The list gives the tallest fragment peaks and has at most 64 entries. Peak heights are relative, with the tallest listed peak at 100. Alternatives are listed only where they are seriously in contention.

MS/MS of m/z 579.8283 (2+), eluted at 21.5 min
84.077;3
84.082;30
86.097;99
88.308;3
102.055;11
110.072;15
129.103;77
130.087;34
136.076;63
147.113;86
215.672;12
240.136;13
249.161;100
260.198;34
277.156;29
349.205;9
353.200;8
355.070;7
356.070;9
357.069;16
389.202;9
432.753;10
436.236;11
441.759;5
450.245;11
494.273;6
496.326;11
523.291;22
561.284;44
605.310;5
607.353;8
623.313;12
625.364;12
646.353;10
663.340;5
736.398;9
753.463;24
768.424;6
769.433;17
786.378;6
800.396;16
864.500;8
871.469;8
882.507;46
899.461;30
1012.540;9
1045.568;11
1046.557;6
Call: LYEKEHVIK [0.99]
Chemical formula: C54H87N13O15 | Theoretical neutral mass: 1157.6445 Da | Precursor mass error: -2.1 ppm | Share of listed intensity explained: 78% | Bond coverage: 8 of 8 | Species: Plasmodium falciparum | Measured neutral mass: 1157.642 Da
Annotation:
a2+ 249.161
L/I immonium 86.097
y1+ 147.113
y1-H2O+ 129.103
Y immonium 136.076
y7+ 882.507
y1-NH3+ 130.087
y2+ 260.198
K-NH3 immonium 84.082
b7+ 899.461
b2+ 277.156
y6+ 753.463
y8++ 523.291
b6+ 800.396
H immonium 110.072
y5+ 625.364
y8+ 1045.568
y4+ 496.326
E immonium 102.055
y7-H2O++ 432.753
b8+ 1012.540
y7-H2O+ 864.500
y5-H2O+ 607.353
a7+ 871.469
KEHV internal 494.273
b5+ 663.340
y7++ 441.759

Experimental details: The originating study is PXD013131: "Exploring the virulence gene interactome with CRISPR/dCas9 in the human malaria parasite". Organism of origin: Plasmodium falciparum 3D7. Sample details: strain: 3D7. Proteins were subjected to digestion with trypsin. The fragmentation method was HCD, and the measurements were made on Q Exactive HF-X.